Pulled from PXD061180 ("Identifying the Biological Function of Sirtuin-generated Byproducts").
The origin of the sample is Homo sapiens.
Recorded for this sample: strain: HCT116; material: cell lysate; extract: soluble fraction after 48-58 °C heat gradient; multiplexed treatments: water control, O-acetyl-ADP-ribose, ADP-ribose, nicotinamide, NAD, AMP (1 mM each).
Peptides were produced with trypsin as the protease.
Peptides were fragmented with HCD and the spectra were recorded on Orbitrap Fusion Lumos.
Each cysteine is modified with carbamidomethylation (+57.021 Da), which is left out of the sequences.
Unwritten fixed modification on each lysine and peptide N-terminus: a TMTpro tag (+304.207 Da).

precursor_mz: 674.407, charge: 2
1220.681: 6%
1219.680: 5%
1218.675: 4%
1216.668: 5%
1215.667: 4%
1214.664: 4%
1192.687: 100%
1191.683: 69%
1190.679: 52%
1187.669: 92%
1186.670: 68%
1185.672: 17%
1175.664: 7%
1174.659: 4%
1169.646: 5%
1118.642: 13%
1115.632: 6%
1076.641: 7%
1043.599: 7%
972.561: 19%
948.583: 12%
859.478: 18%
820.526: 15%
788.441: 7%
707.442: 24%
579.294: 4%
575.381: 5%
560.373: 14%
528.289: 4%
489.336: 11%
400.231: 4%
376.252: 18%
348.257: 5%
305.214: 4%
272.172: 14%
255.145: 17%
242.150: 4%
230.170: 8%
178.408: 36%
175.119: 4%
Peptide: AIAFLQQPR
Match probability: 99%
Molecular formula: C56[13C]7H103N15[15N]2O15; Calculated mass: 1346.7995 Da; Intensity explained: 27%; Bond coverage: 8 of 8; Organism: Homo sapiens; Precursor neutral mass: 1346.799 Da; Order taken from the database: none
Peaks accounted for: {"y1": 175.119, "y2-NH3": 255.145, "y2": 272.172, "intact tag": 305.214, "a1": 348.257, "b1": 376.252, "y3": 400.231, "b2": 489.336, "y4": 528.289, "b3": 560.373, "b4": 707.442, "y6": 788.441, "b5": 820.526, "y7": 859.478, "b6": 948.583, "y8": 972.561, "b7": 1076.641}